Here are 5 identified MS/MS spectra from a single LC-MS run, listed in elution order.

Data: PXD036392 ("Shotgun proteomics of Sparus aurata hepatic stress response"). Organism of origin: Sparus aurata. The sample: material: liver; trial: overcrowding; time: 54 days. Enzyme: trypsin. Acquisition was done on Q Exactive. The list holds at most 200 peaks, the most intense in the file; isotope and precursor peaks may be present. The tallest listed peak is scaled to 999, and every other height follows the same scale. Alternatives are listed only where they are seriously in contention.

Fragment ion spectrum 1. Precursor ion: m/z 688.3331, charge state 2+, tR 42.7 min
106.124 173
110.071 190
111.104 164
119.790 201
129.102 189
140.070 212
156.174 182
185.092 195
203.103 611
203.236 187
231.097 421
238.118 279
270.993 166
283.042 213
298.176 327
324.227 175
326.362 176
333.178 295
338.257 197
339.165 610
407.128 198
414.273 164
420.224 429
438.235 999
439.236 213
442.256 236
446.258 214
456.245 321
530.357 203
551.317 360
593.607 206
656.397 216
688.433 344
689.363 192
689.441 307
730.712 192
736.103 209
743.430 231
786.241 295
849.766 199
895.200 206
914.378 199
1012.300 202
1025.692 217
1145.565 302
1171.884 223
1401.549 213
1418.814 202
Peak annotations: 333.178 (y3 +ADK), 446.258 (y4 +I), 656.397 (y6 +PL), 743.430 (y7 +S), 1145.565 (y11), 231.097 (b2 +TE), 129.102 (y1-H2O), 203.103 (a2)
First choice: TEDGTESPLIADK
Confidence: fairly confident, 90%
Monoisotopic mass: 1374.6515 Da; Precursor error: +0.1 ppm; Protein match: Inter-alpha-trypsin inhibitor heavy chain H3 (ITIH3, A0A671VC43)

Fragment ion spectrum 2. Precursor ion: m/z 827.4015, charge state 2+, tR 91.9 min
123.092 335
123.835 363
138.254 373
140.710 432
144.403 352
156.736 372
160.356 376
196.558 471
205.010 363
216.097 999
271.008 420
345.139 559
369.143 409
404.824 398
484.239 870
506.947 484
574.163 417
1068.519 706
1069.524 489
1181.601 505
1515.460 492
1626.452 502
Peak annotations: 484.239 (y4), 1068.519 (y10), 1181.601 (y11 +L), 216.097 (b2 +SQ), 345.139 (b3 +E), 1069.524 (y10 isotope)
First choice: SQEQLAAELAEYSSK
Confidence: fairly confident, 90%
Monoisotopic mass: 1652.7893 Da; Precursor error: -0.5 ppm; Protein match: Ezrin a (EZR, A0A671WU50)

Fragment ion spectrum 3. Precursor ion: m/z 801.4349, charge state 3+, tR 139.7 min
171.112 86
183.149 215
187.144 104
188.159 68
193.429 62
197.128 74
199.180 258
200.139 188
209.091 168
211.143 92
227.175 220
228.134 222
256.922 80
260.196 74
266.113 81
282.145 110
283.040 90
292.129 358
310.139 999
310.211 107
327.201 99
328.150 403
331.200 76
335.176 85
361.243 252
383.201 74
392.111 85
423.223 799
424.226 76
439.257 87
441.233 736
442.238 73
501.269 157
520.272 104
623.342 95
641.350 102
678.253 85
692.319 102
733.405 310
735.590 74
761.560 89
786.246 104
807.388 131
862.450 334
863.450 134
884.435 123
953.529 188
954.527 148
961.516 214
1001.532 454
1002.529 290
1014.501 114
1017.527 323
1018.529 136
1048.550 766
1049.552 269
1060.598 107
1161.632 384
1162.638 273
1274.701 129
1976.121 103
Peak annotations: 335.176 (y3 +GMK), 961.516 (y9), 1048.550 (y10 +S), 1161.632 (y11 +L), 1274.701 (y12 +L), 171.112 (b2 +AV), 1049.552 (y10 isotope), 1162.638 (y11 isotope)
First choice: AVLANESMLAQLLSRLSGVNGMK
Confidence: fairly confident, 90%
Monoisotopic mass: 2401.2821 Da; Precursor error: +0.3 ppm; Protein match: X-box-binding protein 1 (A0A671TTJ9)

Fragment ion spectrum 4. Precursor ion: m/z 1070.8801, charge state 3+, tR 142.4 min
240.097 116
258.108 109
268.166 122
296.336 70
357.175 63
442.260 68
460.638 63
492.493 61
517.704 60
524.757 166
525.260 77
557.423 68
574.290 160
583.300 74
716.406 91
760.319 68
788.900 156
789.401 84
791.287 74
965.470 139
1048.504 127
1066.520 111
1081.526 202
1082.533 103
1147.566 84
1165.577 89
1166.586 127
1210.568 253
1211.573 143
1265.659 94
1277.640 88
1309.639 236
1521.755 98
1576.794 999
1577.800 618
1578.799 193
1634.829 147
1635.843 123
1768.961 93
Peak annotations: 716.406 (y6), 1081.526 (y9 +YSD), 1210.568 (y10 +E), 1309.639 (y11 +V), 1576.794 (y14 +PGL), 788.900 (y14^2), 965.470 (b10), 1066.520 (b11 +T), 1165.577 (b12 +V), 583.300 (b12^2), 1521.755 (b15 +VEQ), 1634.829 (b16 +I), 1048.504 (b11-H2O), 524.757 (b11-H2O^2), 1147.566 (b12-H2O), 574.290 (b12-H2O^2), 240.097 (internal-EQ-H2O), 258.108 (internal-EQ), 268.166 (internal-IPG), 357.175 (internal-VEQ), 525.260 (b11-H2O^2 isotope), 789.401 (y14^2 isotope), 1082.533 (y9 isotope), 1166.586 (b12 isotope), 1211.573 (y10 isotope), 1577.800 (y14 isotope), 1578.799 (y14 2nd isotope), 1635.843 (b16 isotope)
First choice: LGHSVDDGALTVVEQIPGLVEYSDQTQALR
Confidence: fairly confident, 90%
Monoisotopic mass: 3209.6204 Da; Precursor error: -0.6 ppm; Protein match: Phospholipase B-like (PLBD1, A0A671V976)

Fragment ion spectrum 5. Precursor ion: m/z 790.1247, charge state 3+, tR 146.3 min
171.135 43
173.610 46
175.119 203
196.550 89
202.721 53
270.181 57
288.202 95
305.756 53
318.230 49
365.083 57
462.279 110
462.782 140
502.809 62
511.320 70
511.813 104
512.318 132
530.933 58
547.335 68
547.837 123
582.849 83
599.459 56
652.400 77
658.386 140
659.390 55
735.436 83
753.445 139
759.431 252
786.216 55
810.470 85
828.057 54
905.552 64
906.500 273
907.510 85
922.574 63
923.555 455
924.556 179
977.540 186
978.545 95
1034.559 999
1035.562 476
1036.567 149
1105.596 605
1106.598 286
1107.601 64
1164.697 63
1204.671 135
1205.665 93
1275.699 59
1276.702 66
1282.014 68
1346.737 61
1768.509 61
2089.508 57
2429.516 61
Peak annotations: 175.119 (y1 +R), 288.202 (y2 +I), 658.386 (y5 +EQI), 759.431 (y6 +T), 906.500 (y7 +F), 977.540 (y8 +A), 1034.559 (y9 +G), 1105.596 (y10 +A), 1204.671 (y11 +V), 1275.699 (y12 +A), 1346.737 (y13 +A), 753.445 (b7), 923.555 (b9 +IG), 462.279 (b9^2), 511.813 (b10^2 +V), 547.335 (b11^2 +A), 1164.697 (b12 +A), 582.849 (b12^2), 512.318 (y4-NH3), 735.436 (b7-H2O), 905.552 (b9-H2O), 502.809 (b10-H2O^2), 270.181 (internal-IGV), 659.390 (y5 isotope), 907.510 (y7 isotope), 924.556 (b9 isotope), 978.545 (y8 isotope), 1035.562 (y9 isotope), 1036.567 (y9 2nd isotope), 1106.598 (y10 isotope), 1107.601 (y10 2nd isotope), 1205.665 (y11 isotope), 1276.702 (y12 isotope)
First choice: ELKPTAIIGVAAVAGAFTEQIIR
Confidence: confident, 98%
Monoisotopic mass: 2367.3526 Da; Precursor error: -0.1 ppm; Protein match: Malic enzyme (ME1, A0A671WGN2)